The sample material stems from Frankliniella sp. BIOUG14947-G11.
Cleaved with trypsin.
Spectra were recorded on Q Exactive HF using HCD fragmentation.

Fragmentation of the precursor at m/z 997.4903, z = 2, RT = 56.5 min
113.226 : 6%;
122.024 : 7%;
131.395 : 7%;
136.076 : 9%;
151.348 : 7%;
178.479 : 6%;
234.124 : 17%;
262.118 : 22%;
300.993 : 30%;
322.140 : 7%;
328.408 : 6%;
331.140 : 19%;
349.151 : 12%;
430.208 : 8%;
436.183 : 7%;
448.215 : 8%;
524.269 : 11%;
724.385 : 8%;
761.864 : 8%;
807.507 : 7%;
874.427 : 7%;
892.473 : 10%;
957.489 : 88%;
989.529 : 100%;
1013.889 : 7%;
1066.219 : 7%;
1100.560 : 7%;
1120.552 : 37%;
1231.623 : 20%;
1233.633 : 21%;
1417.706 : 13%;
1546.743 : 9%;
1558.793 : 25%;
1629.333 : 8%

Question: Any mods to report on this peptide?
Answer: Yes, list lactylation on K12.

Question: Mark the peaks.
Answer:
524.269: y4
724.385: y5 +K(+72.02)
892.473: y7 +PA
989.529: y8 +P
1231.623: y10 +NQ
1417.706: y11 +W
1546.743: y12 +E
262.118: b2 +NF
349.151: b3 +S
448.215: b4 +V
1100.560: y9-NH3
331.140: b3-H2O
430.208: b4-H2O
234.124: a2

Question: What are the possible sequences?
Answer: NFSVEWNQPPAK(+72.02)TEFK [0.90]

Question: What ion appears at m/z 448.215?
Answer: The identity of the m/z 448.215 peak is b4: the first 4 residues (NFSV), charge 1+.

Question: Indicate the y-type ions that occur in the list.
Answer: y4, y5, y7, y8, y10, y11 and y12.

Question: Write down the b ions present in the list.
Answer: b2, b3 and b4.